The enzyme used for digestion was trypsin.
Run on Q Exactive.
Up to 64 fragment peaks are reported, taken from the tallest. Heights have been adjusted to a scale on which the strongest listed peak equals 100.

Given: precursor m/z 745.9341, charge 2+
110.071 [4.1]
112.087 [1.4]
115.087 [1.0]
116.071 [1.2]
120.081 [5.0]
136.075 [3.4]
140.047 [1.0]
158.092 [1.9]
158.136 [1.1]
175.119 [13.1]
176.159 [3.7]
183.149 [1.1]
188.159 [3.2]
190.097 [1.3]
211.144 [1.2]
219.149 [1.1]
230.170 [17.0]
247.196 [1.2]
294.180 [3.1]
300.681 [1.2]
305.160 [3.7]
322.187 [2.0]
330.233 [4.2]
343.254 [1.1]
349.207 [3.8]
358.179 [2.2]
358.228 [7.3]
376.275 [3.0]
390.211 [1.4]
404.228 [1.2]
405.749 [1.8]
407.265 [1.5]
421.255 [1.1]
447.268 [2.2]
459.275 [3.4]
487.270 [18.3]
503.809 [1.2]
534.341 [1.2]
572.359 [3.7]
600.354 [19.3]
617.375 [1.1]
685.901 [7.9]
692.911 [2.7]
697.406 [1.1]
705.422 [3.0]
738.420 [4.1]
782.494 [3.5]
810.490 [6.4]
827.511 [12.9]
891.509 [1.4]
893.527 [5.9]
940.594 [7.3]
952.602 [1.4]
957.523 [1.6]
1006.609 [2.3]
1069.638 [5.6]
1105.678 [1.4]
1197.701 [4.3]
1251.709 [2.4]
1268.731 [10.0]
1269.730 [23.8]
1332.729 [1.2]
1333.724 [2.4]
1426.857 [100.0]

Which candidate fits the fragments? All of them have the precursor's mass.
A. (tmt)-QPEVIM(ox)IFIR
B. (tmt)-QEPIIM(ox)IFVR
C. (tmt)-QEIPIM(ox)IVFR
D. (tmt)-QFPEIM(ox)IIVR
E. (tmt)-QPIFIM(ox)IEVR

C; (tmt)-QEIPIM(ox)IVFR.

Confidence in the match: 0.99
Identified fragments:
mz,ion
175.119,y1+
322.187,y2+
421.255,y3+
534.341,y4+
891.509,y7+
358.228,b1+
487.270,b2+
600.354,b3+
697.406,b4+
810.490,b5+
957.523,b6+
158.092,y1-NH3+
305.160,y2-NH3+
404.228,y3-NH3+
617.375,y5-CH4SO+
827.511,y7-CH4SO+
940.594,y8-CH4SO+
1069.638,y9-CH4SO+
893.527,b6-CH4SO+
1006.609,b7-CH4SO+
1105.678,b8-CH4SO+
330.233,a1+
459.275,a2+
572.359,a3+
782.494,a5+
358.179,int PIM(ox)
112.087,imm R-NH3
120.081,imm F
230.170,tag ion